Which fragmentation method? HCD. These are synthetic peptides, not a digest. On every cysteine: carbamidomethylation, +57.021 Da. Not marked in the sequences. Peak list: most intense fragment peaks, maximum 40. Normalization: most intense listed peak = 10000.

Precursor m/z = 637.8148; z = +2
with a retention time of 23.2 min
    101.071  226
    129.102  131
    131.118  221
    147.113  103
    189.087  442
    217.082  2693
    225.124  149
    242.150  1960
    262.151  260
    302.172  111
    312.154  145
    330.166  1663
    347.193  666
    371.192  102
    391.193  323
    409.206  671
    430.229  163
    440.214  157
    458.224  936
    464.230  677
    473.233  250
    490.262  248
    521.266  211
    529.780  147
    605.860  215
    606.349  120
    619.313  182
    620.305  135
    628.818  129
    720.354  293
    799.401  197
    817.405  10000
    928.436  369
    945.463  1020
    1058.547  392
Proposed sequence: SELQPTEVESR
Est. probability: 0.99
Modified residues: none; Elemental formula: C52H87N15O22; Theoretical neutral mass: 1273.6150 Da; Precursor mass error: +0.0 ppm; Bond coverage: 7 of 10
Peak annotations:
* 817.41 = y(7)+
* 217.08 = b(2)+
* 242.15 = LQ internal
* 330.17 = b(3)+
* 945.46 = y(8)+
* 458.22 = b(4)+
* 464.23 = y(8)-H2O++
* 409.21 = y(7)++
* 189.09 = a(2)+
* 1058.55 = y(9)+
* 928.44 = y(8)-NH3+
* 391.19 = y(3)+
* 720.35 = y(6)+
* 262.15 = y(2)+
* 473.23 = y(8)++
* 490.26 = y(4)+
* 101.07 = imm. Q
* 521.27 = y(9)-NH3++
* 799.40 = y(7)-H2O+
* 430.23 = a(4)+
* 440.21 = b(4)-H2O+
* 529.78 = y(9)++
* 312.15 = b(3)-H2O+
* 302.17 = a(3)+
* 371.19 = ELQ internal